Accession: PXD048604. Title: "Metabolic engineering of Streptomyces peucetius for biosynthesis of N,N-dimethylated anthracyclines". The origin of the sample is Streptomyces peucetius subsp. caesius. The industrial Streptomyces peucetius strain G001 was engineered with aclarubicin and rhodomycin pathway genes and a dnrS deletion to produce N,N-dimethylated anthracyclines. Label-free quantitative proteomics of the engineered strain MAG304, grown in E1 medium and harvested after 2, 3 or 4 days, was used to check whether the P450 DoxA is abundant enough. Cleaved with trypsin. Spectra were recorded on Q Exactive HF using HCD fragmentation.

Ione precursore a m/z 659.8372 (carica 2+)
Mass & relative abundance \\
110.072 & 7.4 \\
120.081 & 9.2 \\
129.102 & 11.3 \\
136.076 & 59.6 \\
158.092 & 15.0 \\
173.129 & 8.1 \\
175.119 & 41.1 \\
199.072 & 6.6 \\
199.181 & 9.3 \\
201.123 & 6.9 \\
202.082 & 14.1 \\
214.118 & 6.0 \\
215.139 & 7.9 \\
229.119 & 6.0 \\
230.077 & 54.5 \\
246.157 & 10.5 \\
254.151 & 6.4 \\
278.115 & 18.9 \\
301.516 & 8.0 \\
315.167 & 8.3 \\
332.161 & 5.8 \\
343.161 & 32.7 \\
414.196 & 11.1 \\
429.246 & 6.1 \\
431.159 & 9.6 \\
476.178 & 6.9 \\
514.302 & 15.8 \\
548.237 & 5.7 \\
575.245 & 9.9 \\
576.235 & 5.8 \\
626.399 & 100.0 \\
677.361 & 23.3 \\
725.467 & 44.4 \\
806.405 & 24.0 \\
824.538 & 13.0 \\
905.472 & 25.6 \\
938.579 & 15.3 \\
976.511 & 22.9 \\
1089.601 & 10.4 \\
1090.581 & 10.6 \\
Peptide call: (+57.02)-GDLAVEYPLER - 65%; alternatively GD(+57.02)LAVEYPLER - 5%; alternatively something unlisted - 30%
Too few site-determining ions to place the modification firmly.
Measured neutral mass: 1317.660 Da
Fragment assignments (best match): 175.119: y1; 514.302: y4; 677.361: y5; 806.405: y6; 905.472: y7; 976.511: y8; 1089.601: y9; 230.077: b2; 343.161: b3; 414.196: b4; 158.092: y1-NH3; 202.082: a2; 315.167: a3; 201.123: internal DL-CO; 229.119: internal DL; 136.076: imm(Y)